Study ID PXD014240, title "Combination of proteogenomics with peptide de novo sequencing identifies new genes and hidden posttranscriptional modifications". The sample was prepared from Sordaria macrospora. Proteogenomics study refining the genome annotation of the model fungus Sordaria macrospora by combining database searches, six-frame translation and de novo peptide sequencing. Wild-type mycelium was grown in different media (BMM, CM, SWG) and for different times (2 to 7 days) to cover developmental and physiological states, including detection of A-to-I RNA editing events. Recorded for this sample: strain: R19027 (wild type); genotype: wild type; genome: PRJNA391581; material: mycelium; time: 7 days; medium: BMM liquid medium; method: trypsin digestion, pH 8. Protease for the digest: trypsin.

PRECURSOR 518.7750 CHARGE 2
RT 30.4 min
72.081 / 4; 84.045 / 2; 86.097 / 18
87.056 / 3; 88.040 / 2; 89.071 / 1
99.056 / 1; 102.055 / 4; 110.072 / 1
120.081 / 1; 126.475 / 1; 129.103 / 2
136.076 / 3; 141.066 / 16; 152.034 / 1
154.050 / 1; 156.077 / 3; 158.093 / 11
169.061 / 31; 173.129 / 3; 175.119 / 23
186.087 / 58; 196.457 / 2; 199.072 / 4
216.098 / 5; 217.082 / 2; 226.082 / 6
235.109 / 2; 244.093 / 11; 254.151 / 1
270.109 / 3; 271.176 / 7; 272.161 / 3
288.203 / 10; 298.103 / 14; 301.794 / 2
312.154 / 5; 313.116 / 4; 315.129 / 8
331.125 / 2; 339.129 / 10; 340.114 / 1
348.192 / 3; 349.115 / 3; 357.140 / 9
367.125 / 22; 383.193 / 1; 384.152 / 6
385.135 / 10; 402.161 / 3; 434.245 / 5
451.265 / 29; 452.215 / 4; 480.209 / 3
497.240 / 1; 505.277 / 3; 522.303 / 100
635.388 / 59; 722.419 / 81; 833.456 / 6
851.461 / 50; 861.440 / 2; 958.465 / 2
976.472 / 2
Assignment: ANESIAYLR (firm)
Mods: none; Chemical formula: C45H73N13O15; Precursor error: +0.5 ppm; Intensity explained: 83%; Cleavages seen: 7 of 8; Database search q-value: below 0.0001; Source protein: PAS domain-containing protein (SMACR_00965, A0A8S8ZUL1); Protein positions: 210-218
Assigned peaks:
mz,ion
522.303,y4
722.419,y6
635.388,y5
186.087,b2
851.461,y7
169.061,b2-NH3
451.265,y3
175.119,y1
86.097,L/I immonium
298.103,b3-NH3
158.093,a2
244.093,int. NE
288.203,y2
385.135,b4-NH3
315.129,b3
271.176,y2-NH3
833.456,y7-H2O
384.152,b4-H2O
226.082,int. NE-H2O
216.098,int. NE-CO
102.055,E immonium
313.116,int. NES-H2O
199.072,int. ES-H2O
87.056,N immonium
136.076,Y immonium
505.277,y4-NH3
348.192,int. IAY
402.161,b4
272.161,int. SIA
84.045,E-H2O immonium
235.109,int. AY
331.125,int. NES
217.082,int. ES
497.240,b5-H2O
254.151,int. SIA-H2O